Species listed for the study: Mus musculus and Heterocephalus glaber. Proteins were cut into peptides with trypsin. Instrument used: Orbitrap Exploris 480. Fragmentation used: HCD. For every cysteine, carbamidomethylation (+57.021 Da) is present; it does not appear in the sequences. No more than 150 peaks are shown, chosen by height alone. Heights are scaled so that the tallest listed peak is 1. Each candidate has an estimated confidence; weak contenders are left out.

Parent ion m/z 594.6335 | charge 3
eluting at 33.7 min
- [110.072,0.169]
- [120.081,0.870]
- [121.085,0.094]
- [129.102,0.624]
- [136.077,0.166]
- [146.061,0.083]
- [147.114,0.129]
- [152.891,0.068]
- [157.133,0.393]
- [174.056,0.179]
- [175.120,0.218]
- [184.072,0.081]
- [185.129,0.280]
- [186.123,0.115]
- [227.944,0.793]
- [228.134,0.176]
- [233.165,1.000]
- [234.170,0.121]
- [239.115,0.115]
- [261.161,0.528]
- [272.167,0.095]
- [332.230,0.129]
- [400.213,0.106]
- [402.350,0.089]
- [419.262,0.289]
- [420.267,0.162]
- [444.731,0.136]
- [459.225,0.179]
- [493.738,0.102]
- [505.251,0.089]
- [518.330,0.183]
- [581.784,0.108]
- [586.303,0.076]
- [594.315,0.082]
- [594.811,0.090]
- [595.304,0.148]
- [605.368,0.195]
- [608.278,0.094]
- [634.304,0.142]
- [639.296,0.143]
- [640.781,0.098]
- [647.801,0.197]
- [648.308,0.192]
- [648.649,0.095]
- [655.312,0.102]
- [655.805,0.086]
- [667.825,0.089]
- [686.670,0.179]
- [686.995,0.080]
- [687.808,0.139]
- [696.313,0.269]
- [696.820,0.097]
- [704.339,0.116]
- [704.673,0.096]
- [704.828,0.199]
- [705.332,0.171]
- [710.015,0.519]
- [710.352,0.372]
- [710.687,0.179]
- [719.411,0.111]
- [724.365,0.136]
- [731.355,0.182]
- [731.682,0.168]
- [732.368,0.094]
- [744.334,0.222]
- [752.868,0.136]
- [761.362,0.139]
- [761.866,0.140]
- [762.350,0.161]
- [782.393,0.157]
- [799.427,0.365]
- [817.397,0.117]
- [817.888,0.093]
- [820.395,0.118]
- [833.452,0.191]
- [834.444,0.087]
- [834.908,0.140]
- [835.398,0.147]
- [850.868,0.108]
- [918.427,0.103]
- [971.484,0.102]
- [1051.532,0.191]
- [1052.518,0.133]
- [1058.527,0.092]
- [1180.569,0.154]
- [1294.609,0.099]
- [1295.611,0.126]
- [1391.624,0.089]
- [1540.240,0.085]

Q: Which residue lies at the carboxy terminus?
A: K = lysine.

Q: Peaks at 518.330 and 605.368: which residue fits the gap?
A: The peaks are 87.038 apart, matching serine (S) with residue mass 87.032.

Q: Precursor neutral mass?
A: The calculation (m/z − 1.00728) × 3 returns 1780.879 Da.

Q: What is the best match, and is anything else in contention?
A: IFINNEW[+31.9898]NNSVSGKK
Confidence: highly likely

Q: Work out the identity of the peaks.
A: 147.114 -> y1 +K, 332.230 -> y3 +GK, 419.262 -> y4 +S, 518.330 -> y5 +V, 605.368 -> y6 +S, 719.411 -> y7 +N, 833.452 -> y8 +N, 1051.532 -> y9 +W[+31.9898], 1180.569 -> y10 +E, 1294.609 -> y11 +N, 647.801 -> y11++, 704.828 -> y12++ +N, 761.362 -> y13++ +I, 834.908 -> y14++ +F, 261.161 -> b2 +IF, 129.102 -> y1-H2O, 581.784 -> y10-H2O++, 639.296 -> y11-NH3++, 1391.624 -> y12-NH3, 696.313 -> y12-NH3++, 752.868 -> y13-NH3++, 233.165 -> a2, 120.081 -> immonium F, 121.085 -> immonium F iso1, 234.170 -> a2 iso1, 420.267 -> y4 iso1, 648.308 -> y11++ iso1, 696.820 -> y12-NH3++ iso1, 705.332 -> y12++ iso1, 761.866 -> y13++ iso1, 1295.611 -> y11 iso1

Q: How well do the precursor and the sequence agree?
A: Calc. m/z 594.6321, error +2.4 ppm.